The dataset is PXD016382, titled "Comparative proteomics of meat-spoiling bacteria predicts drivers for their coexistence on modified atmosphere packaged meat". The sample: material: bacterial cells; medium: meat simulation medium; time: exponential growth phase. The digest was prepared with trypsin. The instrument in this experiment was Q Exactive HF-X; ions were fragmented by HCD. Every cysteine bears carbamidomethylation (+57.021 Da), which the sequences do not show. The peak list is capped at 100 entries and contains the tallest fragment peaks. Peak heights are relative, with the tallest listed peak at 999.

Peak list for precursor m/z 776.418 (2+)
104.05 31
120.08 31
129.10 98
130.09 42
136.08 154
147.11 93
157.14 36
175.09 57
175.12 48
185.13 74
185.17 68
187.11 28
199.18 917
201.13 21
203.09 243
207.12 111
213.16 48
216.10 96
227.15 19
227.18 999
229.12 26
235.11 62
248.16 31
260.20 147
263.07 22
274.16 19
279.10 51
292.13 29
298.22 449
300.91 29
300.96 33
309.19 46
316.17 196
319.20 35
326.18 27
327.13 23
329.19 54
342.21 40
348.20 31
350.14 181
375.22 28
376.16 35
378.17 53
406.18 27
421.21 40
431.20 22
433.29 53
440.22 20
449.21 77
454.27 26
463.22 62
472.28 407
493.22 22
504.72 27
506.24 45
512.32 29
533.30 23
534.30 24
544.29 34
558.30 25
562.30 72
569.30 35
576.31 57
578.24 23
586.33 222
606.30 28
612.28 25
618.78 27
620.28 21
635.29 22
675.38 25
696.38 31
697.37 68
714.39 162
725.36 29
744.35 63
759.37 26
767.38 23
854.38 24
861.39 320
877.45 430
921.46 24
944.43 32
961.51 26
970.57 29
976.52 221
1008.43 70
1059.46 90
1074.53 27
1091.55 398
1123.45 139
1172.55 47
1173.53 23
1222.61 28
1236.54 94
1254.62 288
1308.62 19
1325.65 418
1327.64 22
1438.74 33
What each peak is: [(147.11, "y1+ +K"), (260.20, "y2+ +L"), (472.28, "y4+ +PD"), (586.33, "y5+ +N"), (714.39, "y6+ +Q"), (877.45, "y7+ +Y"), (976.52, "y8+ +V"), (1091.55, "y9+ +D"), (1254.62, "y10+ +Y"), (1325.65, "y11+ +A"), (1438.74, "y12+ +L"), (227.18, "b2+ +IL"), (298.22, "b3+ +A"), (576.31, "b5+ +YD"), (675.38, "b6+ +V"), (129.10, "y1-H2O+"), (130.09, "y1-NH3+"), (454.27, "y4-H2O+"), (569.30, "y5-NH3+"), (696.38, "y6-H2O+"), (1074.53, "y9-NH3+"), (1308.62, "y11-NH3+"), (558.30, "b5-H2O+"), (199.18, "a2+"), (157.14, "internal LA-CO"), (185.13, "internal LA"), (201.13, "internal DL-CO"), (207.12, "internal AY-CO"), (229.12, "internal DL"), (235.11, "internal AY"), (279.10, "internal YD"), (292.13, "internal YQ"), (326.18, "internal PDL"), (327.13, "internal NPD"), (348.20, "internal LAY"), (350.14, "internal AYD"), (378.17, "internal YDV"), (406.18, "internal YQN"), (440.22, "internal NPDL"), (449.21, "internal AYDV"), (463.22, "internal LAYD"), (136.08, "immonium Y")]
Rank 1: ILAYDVYQNPDLK
Match confidence: almost certain, 99%
Modifications: none
Bond coverage: 11 of 12
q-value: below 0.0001
Another precursor seems to contribute: MAILDM(+15.99)PEEMAER [z=2] - y1+ 175.12, b2+ 203.09, b3+ 316.17, b5+ 544.29, y5+ 635.29, y7+ 861.39, y8+ 1008.43, y9+ 1123.45, y10+ 1236.54